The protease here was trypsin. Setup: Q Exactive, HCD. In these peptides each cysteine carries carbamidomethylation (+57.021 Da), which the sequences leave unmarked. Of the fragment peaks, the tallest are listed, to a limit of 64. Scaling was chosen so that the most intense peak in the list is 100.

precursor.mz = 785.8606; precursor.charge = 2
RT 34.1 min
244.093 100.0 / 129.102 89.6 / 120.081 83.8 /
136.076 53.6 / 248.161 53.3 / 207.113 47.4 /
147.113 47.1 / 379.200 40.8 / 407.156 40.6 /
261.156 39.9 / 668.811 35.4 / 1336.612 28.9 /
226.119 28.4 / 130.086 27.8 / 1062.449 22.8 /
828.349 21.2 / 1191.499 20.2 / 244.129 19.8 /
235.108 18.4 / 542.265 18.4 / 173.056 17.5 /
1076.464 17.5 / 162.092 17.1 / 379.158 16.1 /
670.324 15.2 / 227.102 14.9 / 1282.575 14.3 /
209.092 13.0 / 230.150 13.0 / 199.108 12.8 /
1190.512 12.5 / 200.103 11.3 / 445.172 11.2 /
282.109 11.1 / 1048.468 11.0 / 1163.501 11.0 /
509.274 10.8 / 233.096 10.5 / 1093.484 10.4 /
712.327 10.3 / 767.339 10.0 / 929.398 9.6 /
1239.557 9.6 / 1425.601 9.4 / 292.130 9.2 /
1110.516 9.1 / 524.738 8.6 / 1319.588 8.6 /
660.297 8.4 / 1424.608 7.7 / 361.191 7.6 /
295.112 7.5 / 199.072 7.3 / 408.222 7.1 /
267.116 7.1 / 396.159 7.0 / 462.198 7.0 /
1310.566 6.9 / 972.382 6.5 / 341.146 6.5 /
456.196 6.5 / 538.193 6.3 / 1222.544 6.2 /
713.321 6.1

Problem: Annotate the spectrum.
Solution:
immonium F	120.081
y1-H2O	129.102
y1-NH3	130.086
y1	147.113
a2	207.113
b2	235.108
y2-NH3	244.129
y2	261.156
internal PEN	341.146
y3	408.222
y4	509.274
y11-NH3^2	660.297
y11^2	668.811
y12^2	712.327
internal PENTRD	713.321
b9	1062.449
y9-NH3	1093.484
y9	1110.516
b10	1163.501
y10-NH3	1222.544
y10	1239.557
a11	1282.575
b11	1310.566
y11-NH3	1319.588
y11	1336.612
b12	1424.608
b12+i	1425.601

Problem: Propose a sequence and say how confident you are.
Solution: FSPENTRDDTFNK (99%)

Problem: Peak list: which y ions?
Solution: y1, y2, y3, y4, y9, y10, y11 and y12.